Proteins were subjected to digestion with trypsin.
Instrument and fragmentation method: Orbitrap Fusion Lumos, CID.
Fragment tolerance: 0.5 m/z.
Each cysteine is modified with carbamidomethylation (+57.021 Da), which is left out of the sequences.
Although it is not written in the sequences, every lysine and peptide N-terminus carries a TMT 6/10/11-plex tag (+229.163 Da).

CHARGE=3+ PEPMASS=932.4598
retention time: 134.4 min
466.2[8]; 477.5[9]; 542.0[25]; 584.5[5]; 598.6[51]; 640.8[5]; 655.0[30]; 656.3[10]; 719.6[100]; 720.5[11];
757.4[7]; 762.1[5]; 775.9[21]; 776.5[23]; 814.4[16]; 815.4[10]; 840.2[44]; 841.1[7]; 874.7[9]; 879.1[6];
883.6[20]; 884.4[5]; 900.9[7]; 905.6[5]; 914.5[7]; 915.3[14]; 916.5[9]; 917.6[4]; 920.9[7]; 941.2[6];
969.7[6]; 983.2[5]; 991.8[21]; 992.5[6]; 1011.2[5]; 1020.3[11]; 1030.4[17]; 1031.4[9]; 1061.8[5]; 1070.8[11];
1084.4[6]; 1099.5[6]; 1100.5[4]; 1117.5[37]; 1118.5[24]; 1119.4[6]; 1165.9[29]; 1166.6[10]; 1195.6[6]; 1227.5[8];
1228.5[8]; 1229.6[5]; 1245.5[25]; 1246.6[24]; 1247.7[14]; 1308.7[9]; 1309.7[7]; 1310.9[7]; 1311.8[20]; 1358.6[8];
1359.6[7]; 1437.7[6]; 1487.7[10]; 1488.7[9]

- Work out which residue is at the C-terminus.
  R = arginine.

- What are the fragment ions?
  y3 466.2, y4 656.3, y5 757.4, y6 814.4, y7 915.3, y8 1030.4, y9 1117.5, y10 1245.5, y11 1358.6, y12 1487.7, b6++ 477.5, b7++ 542.0, b8 1195.6, b8++ 598.6, b9 1308.7, b9++ 655.0, b10 1437.7, b10++ 719.6, b11++ 775.9, b12++ 840.2, b13++ 883.6, b14++ 941.2, b15++ 991.8, b16++ 1020.3, b17++ 1070.8, b18++ 1165.9, y10-H2O 1227.5, y10-NH3 1228.5, y6 iso1 815.4, y7 iso1 916.5, y8 iso1 1031.4, y9 iso1 1118.5, y10-NH3 iso1 1229.6, y10 iso1 1246.6, b9 iso1 1309.7, y11 iso1 1359.6, y12 iso1 1488.7

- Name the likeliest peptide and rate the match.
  {"TIHQEDELIEIQSDTGTW(+3.99)YQR": "90%"}

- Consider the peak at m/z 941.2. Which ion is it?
  The signal at m/z 941.2 corresponds to b14++, namely the first 14 residues (TIHQEDELIEIQSD), charge 2+.

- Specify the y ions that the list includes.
  y3, y4, y5, y6, y7, y8, y9, y10, y11 and y12.

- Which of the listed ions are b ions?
  b6, b7, b8, b9, b10, b11, b12, b13, b14, b15, b16, b17 and b18.